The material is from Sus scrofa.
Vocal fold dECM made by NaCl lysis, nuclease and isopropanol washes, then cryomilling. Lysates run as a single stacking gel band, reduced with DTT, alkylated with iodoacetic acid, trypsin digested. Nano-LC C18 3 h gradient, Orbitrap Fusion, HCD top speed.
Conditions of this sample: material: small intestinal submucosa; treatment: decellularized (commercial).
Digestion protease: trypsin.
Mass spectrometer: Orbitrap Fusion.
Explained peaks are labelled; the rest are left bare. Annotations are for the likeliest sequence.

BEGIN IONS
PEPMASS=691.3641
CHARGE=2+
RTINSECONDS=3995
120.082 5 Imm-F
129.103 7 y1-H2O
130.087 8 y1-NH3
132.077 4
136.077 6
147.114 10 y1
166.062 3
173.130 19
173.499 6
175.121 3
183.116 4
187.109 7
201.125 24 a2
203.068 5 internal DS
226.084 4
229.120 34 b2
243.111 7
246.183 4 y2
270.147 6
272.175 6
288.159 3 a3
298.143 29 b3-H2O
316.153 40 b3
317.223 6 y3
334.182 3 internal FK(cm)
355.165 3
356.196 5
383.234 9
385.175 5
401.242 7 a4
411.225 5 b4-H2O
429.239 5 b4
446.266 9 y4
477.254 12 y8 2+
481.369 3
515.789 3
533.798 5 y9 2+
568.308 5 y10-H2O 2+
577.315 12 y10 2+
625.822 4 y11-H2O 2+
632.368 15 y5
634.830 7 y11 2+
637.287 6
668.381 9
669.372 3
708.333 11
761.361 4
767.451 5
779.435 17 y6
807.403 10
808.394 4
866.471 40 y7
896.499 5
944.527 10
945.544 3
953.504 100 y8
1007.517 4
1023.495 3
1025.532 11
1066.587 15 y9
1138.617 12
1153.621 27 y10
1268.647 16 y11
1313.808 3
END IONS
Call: IDSLSSFK(cm)EAVK - favoured, 75%; none of these - outside chance, 25%